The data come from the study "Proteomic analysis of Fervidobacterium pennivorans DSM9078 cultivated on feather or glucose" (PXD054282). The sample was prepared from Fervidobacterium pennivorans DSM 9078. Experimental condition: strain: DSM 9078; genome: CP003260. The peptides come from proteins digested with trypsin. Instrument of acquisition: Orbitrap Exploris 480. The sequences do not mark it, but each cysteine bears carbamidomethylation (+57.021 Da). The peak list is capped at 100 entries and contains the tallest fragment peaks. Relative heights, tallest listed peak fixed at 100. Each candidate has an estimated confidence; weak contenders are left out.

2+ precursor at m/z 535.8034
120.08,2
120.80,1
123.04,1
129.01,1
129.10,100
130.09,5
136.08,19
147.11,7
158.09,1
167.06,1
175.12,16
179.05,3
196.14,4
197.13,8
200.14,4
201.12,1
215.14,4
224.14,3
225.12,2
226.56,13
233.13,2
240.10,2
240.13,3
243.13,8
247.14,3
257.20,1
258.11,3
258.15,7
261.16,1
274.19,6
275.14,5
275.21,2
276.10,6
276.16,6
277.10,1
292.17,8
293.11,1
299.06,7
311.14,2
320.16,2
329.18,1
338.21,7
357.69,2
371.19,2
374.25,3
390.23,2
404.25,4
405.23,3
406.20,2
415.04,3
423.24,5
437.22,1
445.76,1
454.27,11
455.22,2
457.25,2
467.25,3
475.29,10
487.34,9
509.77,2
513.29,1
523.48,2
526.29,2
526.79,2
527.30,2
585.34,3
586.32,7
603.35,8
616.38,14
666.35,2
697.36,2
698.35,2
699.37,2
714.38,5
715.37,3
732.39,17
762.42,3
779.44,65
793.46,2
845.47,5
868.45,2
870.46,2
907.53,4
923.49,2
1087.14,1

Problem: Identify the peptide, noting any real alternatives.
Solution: {"YKYELAKR": "confident, 99%"}

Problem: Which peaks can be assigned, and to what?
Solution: 779.44 y6, 136.08 imm Y, 175.12 y1, 616.38 y5, 454.27 y7++, 487.34 y4, 292.17 b2, 275.14 b2-NH3, 907.53 y7, 374.25 y3, 762.42 y6-NH3, 697.36 b5, 526.79 p-H2O++, 455.22 b3, 390.23 y6++, 406.20 YEL internal, 437.22 b3-H2O, 445.76 y7-NH3++, 158.09 y1-NH3

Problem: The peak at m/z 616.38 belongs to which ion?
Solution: It is y5 at m/z 616.38: the last 5 residues (ELAKR), charge 1+.

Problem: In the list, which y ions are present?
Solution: y1, y3, y4, y5, y6 and y7.

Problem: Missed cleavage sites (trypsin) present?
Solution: Missed after K2 and K7; count 2.